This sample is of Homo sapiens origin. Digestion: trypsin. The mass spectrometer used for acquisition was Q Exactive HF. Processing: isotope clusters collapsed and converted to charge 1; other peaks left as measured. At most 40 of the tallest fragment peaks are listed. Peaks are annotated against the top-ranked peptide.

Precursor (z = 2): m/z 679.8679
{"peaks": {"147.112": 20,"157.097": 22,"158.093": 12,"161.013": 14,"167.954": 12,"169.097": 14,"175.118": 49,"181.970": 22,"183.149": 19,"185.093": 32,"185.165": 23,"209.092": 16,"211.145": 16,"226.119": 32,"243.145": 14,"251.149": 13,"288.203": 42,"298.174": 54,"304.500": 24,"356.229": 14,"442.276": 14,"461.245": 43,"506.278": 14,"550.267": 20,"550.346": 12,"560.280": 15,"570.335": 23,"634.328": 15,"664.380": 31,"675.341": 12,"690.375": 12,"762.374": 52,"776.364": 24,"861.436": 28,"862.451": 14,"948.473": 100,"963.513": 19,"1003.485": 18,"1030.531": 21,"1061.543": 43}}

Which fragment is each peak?
a2 at 157.097; y1-NH3 at 158.093; y1 at 175.118; internal-PL-CO at 183.149; b2 at 185.093; internal-PL at 211.145; b3 at 298.174; y4 at 461.245; y6 at 675.341; y7 at 762.374; y8 at 861.436; y9 at 948.473; y10 at 1061.543

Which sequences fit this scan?
SPLLSVSVDGTQR (prob. 99%)

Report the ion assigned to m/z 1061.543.
m/z 1061.543: y10, the last 10 residues (LSVSVDGTQR), charge 1+.